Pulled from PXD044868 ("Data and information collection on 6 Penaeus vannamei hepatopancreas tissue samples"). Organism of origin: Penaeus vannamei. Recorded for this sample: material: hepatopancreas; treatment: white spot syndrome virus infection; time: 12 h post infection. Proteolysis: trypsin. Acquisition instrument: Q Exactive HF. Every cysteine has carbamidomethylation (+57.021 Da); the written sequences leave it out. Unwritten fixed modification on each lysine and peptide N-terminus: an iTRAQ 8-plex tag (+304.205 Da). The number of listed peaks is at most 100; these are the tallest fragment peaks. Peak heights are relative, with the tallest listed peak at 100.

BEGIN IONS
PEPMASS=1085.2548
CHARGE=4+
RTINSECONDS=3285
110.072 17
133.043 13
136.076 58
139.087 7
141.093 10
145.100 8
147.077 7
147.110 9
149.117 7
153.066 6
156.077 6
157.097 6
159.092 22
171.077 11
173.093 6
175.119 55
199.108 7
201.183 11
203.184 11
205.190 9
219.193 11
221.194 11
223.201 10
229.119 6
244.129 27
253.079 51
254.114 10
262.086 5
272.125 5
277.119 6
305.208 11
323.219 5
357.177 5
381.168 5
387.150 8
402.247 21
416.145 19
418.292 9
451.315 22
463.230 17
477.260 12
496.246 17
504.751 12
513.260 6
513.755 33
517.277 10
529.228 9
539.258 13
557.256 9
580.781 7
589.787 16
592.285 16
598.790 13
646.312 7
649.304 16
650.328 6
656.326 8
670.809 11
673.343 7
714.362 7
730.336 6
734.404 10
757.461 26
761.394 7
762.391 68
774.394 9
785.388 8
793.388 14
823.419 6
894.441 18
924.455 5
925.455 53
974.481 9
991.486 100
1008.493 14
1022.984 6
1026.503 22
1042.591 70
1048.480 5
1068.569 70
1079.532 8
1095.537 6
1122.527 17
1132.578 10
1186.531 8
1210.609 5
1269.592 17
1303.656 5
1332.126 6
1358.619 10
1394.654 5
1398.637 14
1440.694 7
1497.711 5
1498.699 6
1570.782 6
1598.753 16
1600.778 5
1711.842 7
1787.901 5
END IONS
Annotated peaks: {"y(1)": 175.119, "y(3)": 402.247, "y(4)": 517.277, "y(5)": 646.312, "y(6)": 793.388, "y(7)": 894.441, "y(8)": 991.486, "y(8)^2": 496.246, "y(9)": 1122.527, "y(10)": 1269.592, "y(11)": 1398.637, "y(12)": 1497.711, "y(13)": 1598.753, "y(14)": 1711.842, "y(20)^2": 1210.609, "y(23)^2": 1332.126, "b(2)": 477.260, "b(3)": 592.285, "b(4)": 649.304, "b(5)": 762.391, "b(6)": 925.455, "b(7)": 1026.503, "b(8)": 1186.531, "b(10)": 1358.619, "b(7)-H2O": 1008.493, "a(5)": 734.404, "TA internal": 173.093, "PT internal": 199.108, "VE internal": 229.119, "TC internal": 262.086, "EF internal": 277.119, "WGH internal": 381.168, "H immonium": 110.072, "C(cam) immonium": 133.043, "Y immonium": 136.076, "W immonium": 159.092}
Candidate: GDDGLYTCTATSEGGETQVWGHITVEFMPTFEDQVR
Confidence in the match: 0.99
Modified residues: only the fixed ones | Mass error: +1.5 ppm | Bonds covered: 23 of 35 | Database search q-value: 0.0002 | From protein: Fasciclin-2 (C7M84_001105, A0A3R7QIP8) | Protein's organism: Penaeus vannamei